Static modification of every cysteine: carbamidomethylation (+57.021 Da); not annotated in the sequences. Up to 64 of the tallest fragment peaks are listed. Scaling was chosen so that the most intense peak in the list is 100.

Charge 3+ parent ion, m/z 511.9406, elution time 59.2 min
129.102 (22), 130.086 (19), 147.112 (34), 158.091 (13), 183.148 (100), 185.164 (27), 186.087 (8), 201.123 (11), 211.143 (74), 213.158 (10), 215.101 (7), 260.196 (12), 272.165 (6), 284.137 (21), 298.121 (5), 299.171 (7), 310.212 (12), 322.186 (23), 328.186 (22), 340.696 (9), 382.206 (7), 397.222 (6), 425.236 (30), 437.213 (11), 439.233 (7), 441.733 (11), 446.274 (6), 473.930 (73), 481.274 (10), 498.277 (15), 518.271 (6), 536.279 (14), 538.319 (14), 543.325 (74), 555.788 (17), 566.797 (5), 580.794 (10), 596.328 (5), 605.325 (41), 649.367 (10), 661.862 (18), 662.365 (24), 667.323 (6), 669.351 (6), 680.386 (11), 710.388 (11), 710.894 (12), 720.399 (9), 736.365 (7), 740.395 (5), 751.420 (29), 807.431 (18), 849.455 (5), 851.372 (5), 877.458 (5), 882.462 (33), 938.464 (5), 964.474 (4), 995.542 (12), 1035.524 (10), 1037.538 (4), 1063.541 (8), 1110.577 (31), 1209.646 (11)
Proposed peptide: NAITVPMSALVDFR - 90%
Molecular formula: C68H112N18O20S
Explained intensity: 16%
Taxon: Caenorhabditis elegans
Neutral mass: 1532.800 Da
Order not shown by the fragments: T4-V5, F13-R14
Explained peaks:
mz,ion
158.091,a2
186.087,b2
299.171,b3
322.186,y2
382.206,b4-H2O
437.213,y3
481.274,b5-H2O
518.271,y9^2
536.279,y4
649.367,y5
710.388,y13^2
710.894,y13^2 iso1
720.399,y6
807.431,y7
938.464,y8
1035.524,y9

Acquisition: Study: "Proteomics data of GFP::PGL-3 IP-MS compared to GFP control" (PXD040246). Sample source (organism): Caenorhabditis elegans. Sample conditions: material: embryos; treatment: heat stress (26 °C); extract: GFP-Trap immunoprecipitation. Digestion: trypsin. Instrument used: Orbitrap Exploris 480. Fragmentation used: HCD.